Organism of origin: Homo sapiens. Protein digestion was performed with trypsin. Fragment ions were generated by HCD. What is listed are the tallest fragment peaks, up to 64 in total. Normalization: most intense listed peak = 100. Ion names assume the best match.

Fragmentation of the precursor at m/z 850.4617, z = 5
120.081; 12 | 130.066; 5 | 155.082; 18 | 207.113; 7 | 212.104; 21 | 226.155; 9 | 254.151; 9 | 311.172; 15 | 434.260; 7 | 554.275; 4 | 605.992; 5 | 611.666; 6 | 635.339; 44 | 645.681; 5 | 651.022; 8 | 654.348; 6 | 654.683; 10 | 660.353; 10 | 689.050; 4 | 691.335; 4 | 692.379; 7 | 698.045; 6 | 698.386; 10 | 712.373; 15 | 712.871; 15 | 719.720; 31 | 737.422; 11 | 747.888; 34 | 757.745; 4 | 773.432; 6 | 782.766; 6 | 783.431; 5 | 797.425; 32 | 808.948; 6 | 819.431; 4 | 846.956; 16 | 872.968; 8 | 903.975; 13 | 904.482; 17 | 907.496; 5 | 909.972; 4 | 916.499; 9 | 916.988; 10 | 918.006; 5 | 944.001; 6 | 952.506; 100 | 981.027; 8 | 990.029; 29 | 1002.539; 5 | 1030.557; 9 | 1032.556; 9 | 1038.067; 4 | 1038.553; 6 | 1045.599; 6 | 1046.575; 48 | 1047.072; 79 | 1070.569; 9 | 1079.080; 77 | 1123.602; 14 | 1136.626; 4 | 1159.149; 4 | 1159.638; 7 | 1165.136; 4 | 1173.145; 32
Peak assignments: 434.260 is y4, 737.422 is y7, 712.373 is y13++, 747.888 is y14++, 797.425 is y15++, 846.956 is y16++, 903.975 is y17++, 952.506 is y18++, 635.339 is y18+++, 1030.557 is y20++, 1079.080 is y21++, 719.720 is y21+++, 554.275 is b4, 691.335 is b5, 819.431 is b6, 1045.599 is b8, 773.432 is b11++, 808.948 is b12++, 872.968 is b13++, 916.499 is b14++, 990.029 is b15++, 660.353 is b15+++, 1046.575 is b16++, 698.045 is b16+++, 1123.602 is b18++, 1173.145 is b19++, 944.001 is y18-NH3++, 1070.569 is y21-NH3++, 907.496 is b14-H2O++, 981.027 is b15-H2O++, 1038.067 is b16-NH3++, 207.113 is a2, 155.082 is int(PG), 212.104 is int(PN), 254.151 is int(PGV), 311.172 is int(VPN), 120.081 is F immonium, 698.386 is b16+++ M+1, 712.871 is y13++ M+1, 904.482 is y17++ M+1, 1047.072 is b16++ M+1
Proposed peptides:
* SFYRHKLLKWWAQSFLPGVPNVVAGFRNPDGFVSSLK, 99%
Modified residues: none
Chemical formula: C203H299N53O48
Calculated monoisotopic mass: 4247.2585 Da
Mass error: +3.2 ppm
Matched intensity: 85%
Backbone bonds with an ion: 20 of 36
Source protein: Decapping and exoribonuclease protein (DXO, O77932)
Protein positions: 268-304
Species: Homo sapiens
Order not fixed by the main ion series: S1-R4, K9-W11, G25-D30, G31-V33, S34-K37